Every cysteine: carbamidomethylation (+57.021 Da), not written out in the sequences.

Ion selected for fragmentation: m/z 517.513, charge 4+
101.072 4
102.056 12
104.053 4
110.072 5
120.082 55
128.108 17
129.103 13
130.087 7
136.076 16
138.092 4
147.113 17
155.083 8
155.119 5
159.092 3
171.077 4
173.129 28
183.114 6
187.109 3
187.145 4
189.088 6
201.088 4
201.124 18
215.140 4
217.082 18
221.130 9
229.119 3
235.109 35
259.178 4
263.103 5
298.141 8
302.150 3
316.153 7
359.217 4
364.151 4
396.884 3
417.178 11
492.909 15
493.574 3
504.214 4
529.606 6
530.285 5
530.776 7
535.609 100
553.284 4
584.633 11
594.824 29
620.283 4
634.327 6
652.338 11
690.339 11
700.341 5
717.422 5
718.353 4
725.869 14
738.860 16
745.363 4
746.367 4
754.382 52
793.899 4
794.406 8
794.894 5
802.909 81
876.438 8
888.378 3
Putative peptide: VTDFPGFDERADAETLRK - almost certain, 99%
Elemental formula: C90H139N25O31
Intensity explained: 76%
Order not fixed by the main ion series: V1-T2, E9-D12, A13-E14, T15-R17
Peaks accounted for: y14 3+ (535.61); y14 2+ (802.91); F immonium (120.08); y13 2+ (754.38); internal DF-CO (235.11); y10 2+ (594.82); a2 (173.13); internal TD (217.08); b2 (201.12); y1 (147.11); y12 2+ (725.87); y1-H2O (129.10); E immonium (102.06); internal DFPG (417.18); y11 2+ (652.34); y15 3+ (584.63); b3-H2O (298.14); y15 2+ (876.44); internal PG (155.08); y1-NH3 (130.09); b3 (316.15); b2-H2O (183.11); internal TD-CO (189.09); internal DF (263.10); y6 (717.42); internal TDF (364.15); internal TL-CO (187.15); y14-H2O 2+ (793.90); y6 2+ (359.22); internal AE (201.09); internal TL (215.14); y4 2+ (259.18); y10 3+ (396.88); internal FPG (302.15)

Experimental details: Sample from Homo sapiens. Experimental condition: material: colorectal tissue, microdissected cells (FFPE); clinical group: adenoma. Fragmentation mode: HCD.